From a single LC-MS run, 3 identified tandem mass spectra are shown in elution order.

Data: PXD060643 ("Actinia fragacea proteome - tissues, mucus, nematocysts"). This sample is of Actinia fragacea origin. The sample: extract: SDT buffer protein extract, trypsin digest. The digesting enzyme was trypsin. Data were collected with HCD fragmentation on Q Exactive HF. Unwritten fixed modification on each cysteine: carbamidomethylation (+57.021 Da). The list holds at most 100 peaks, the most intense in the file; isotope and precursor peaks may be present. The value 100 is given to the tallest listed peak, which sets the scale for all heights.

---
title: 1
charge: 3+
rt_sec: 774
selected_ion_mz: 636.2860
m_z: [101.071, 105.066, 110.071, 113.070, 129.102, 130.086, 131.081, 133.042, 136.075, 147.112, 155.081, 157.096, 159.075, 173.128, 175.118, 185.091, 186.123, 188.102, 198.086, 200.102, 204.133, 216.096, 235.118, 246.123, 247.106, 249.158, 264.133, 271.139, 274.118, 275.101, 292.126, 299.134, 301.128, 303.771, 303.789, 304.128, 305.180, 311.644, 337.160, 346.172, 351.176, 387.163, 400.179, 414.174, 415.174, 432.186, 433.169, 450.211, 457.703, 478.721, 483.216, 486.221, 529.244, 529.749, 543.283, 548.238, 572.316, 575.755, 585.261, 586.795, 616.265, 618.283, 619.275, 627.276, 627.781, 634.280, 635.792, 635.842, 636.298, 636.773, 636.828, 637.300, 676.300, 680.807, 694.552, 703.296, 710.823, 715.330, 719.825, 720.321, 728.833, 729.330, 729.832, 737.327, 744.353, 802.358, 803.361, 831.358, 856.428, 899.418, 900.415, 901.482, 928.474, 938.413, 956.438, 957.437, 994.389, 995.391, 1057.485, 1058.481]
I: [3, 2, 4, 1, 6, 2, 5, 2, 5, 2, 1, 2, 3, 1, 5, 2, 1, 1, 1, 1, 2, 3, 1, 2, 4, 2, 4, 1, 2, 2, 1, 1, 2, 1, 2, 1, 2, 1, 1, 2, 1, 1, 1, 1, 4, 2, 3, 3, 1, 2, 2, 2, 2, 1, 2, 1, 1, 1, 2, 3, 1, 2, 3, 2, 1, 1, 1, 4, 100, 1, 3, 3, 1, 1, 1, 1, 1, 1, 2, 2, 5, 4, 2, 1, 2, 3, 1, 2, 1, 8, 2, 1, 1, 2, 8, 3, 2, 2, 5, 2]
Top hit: QYGTPSSQTGPSGDHTTGK with an M+1 precursor
Match confidence: 90%
Other candidates: none
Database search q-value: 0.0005; From protein: MAM and LDL-receptor class A domain-containing protein 2-like (LOC116289314, A0A6P8HHH5); Observed mass: 1905.836 Da (M+1 peak)
Fragment assignments: a1 101.071; imm H 110.071; y1-H2O 129.102; y1-NH3 130.086; internal-GT-CO 131.081; imm Y 136.075; y1 147.112; internal-GP 155.081; internal-PS-CO 157.096; internal-GT 159.075; internal-PS 185.091; y2-H2O 186.123; internal-SQ-CO 188.102; internal-SQ-H2O 198.086; y2 204.133; internal-SQ 216.096; a2 264.133; b2-H2O 274.118; b2-NH3 275.101; b2 292.126; internal-GPSG 299.134; y3 305.180; internal-PSSQ 400.179; b4-H2O 432.186; b4-NH3 433.169; y9++ 450.211; y10++ 478.721; y11++ 529.244; y11++ M+1 529.749; y5 543.283; b6-H2O 616.265; b6 634.280; b7-H2O 703.296; y7 715.330; y15-H2O++ 719.825; y15-NH3++ 720.321; y15++ 728.833; y15++ M+1 729.330; y15++ M+2 729.832; y8 802.358; y8 M+1 803.361; b8-H2O 831.358; y9 899.418; y9 M+1 900.415; y10-H2O 938.413; y10 956.438; y10 M+1 957.437; y11 1057.485; y11 M+1 1058.481

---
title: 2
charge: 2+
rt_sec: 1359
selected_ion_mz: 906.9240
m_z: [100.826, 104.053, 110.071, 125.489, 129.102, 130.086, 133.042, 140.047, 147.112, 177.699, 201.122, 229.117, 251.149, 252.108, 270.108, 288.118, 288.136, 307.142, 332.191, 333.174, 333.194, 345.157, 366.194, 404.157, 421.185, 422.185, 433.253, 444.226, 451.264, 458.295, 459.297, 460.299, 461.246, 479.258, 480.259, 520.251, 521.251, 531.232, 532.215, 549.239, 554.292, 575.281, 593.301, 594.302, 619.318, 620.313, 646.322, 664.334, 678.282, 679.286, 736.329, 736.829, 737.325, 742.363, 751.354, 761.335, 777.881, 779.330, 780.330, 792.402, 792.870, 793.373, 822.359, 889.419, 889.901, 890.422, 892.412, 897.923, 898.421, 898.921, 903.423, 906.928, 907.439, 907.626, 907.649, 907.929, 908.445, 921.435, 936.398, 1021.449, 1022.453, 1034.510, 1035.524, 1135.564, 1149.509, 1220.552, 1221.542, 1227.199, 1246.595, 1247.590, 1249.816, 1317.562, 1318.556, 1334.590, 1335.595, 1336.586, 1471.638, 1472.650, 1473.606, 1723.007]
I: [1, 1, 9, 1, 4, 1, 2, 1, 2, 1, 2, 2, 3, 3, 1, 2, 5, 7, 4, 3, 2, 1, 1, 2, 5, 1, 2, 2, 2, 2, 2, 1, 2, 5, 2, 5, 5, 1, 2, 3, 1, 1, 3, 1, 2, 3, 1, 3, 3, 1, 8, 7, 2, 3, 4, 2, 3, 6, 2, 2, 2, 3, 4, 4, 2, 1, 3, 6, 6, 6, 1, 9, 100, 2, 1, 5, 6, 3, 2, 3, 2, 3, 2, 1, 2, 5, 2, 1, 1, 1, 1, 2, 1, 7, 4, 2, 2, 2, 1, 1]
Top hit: EVLHNAQEITEQNCK
Match confidence: 99%
Other candidates: none
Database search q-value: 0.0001; From protein: Centrosomal protein of 164 kDa-like (LOC116293618, A0A6P8HMI9); Observed mass: 1811.833 Da
Fragment assignments: imm H 110.071; y1-H2O 129.102; y1-NH3 130.086; imm C(cam) 133.042; y1 147.112; a2 201.122; b2 229.117; internal-LH 251.149; internal-HN 252.108; y2 307.142; y3-NH3 404.157; y3 421.185; y3 M+1 422.185; a4 451.264; b4-H2O 461.246; b4 479.258; b4 M+1 480.259; y4-H2O 531.232; y4-NH3 532.215; y4 549.239; b5-H2O 575.281; b5 593.301; b5 M+1 594.302; b6-H2O 646.322; b6 664.334; y5 678.282; y5 M+1 679.286; y12++ 736.329; y12++ M+1 736.829; y12++ M+2 737.325; y6 779.330; y6 M+1 780.330; b7 792.402; y13++ 792.870; y13++ M+1 793.373; y7 892.412; parent-H2O++ 897.923; parent-H2O++ M+1 898.421; parent-H2O++ M+2 898.921; b8-H2O 903.423; parent++ 906.928; b8 921.435; y8 1021.449; y8 M+1 1022.453; b9 1034.510; b10 1135.564; y9 1149.509; y10 1220.552; b11-H2O 1246.595; b11-H2O M+1 1247.590; y11-NH3 1317.562; y11-NH3 M+1 1318.556; y11 1334.590; y11 M+1 1335.595; y12 1471.638; y12 M+1 1472.650

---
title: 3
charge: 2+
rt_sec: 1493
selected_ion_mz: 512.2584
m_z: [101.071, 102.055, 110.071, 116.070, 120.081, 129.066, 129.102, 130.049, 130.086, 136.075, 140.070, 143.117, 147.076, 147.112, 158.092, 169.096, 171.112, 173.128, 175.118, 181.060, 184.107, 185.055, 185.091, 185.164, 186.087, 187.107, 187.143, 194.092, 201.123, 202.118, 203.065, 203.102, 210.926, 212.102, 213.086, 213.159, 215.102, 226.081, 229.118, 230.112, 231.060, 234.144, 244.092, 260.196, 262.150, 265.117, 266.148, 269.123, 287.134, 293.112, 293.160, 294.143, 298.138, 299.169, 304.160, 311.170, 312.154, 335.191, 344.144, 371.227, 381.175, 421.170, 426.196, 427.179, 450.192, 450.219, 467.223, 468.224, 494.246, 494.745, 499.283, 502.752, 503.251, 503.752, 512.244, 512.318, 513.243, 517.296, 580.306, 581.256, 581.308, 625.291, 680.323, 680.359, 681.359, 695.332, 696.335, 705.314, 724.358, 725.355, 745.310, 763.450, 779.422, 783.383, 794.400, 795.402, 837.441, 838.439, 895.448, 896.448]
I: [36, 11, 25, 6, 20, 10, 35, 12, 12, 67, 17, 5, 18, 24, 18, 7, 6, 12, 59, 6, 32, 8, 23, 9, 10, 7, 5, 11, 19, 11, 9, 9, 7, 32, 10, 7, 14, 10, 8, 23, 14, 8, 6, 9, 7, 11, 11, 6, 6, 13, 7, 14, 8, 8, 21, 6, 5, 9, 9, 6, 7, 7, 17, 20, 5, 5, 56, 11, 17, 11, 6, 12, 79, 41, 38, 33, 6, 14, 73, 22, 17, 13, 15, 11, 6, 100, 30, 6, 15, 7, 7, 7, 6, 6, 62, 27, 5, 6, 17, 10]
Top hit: QTVDLYER
Match confidence: 99%
Other candidates: none
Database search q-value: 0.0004; From protein: Myophilin-like isoform X1 (LOC116302598, A0A6P8IMJ4); Observed mass: 1022.502 Da
Fragment assignments: a1 101.071; imm E 102.055; imm Y 136.075; y1-NH3 158.092; internal-TV-CO 173.128; y1 175.118; internal-VD-CO 187.107; internal-TV 201.123; a2 202.118; b2-H2O 212.102; b2-NH3 213.086; internal-VD 215.102; internal-DL 229.118; b2 230.112; internal-YE-CO 265.117; y2-NH3 287.134; internal-YE 293.112; y2 304.160; b3-H2O 311.170; b3-NH3 312.154; b4-H2O 426.196; b4-NH3 427.179; y3-NH3 450.192; y3 467.223; y3 M+1 468.224; parent-H2O++ 503.251; parent-H2O++ M+1 503.752; y4 580.306; y4 M+1 581.308; y5 695.332; y5 M+1 696.335; y6 794.400; y6 M+1 795.402; y7 895.448; y7 M+1 896.448